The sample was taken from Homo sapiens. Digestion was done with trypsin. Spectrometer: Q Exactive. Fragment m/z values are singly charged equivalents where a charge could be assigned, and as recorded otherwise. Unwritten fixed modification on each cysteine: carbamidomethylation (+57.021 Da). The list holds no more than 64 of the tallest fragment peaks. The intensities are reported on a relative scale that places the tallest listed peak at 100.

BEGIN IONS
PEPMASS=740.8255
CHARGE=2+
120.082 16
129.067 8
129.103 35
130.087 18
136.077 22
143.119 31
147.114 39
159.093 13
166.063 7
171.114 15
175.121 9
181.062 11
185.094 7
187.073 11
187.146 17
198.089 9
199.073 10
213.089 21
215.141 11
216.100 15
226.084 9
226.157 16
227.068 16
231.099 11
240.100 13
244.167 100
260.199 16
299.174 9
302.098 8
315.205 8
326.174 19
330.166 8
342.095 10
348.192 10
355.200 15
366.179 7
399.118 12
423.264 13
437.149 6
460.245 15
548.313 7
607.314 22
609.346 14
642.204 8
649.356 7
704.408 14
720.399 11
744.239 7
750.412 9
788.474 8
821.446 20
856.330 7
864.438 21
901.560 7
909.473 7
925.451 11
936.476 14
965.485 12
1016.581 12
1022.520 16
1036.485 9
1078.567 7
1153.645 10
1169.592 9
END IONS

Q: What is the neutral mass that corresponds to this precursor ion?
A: Applying (m/z − 1.00728) × 2 yields 1479.636 Da.

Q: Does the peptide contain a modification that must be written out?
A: None to report.

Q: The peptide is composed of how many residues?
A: A total of 13 residues.

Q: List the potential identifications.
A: QDDGEDTLFSEPK, probability 99%

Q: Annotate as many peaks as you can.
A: {"imm. F": 120.082, "y_1-H2O": 129.103, "y_1-NH3": 130.087, "y_1": 147.114, "a_2": 216.100, "b_2-H2O": 226.084, "y_2-H2O": 226.157, "b_2-NH3": 227.068, "y_2": 244.167, "int(DGE)": 302.098, "int(DTL)": 330.166, "b_3-NH3": 342.095, "int(LFS)": 348.192, "y_3-H2O": 355.200, "b_4-NH3": 399.118, "y_4": 460.245, "y_5": 607.314, "b_6-H2O": 642.204, "y_6": 720.399, "b_7-NH3": 744.239, "y_7": 821.446, "y_8": 936.476}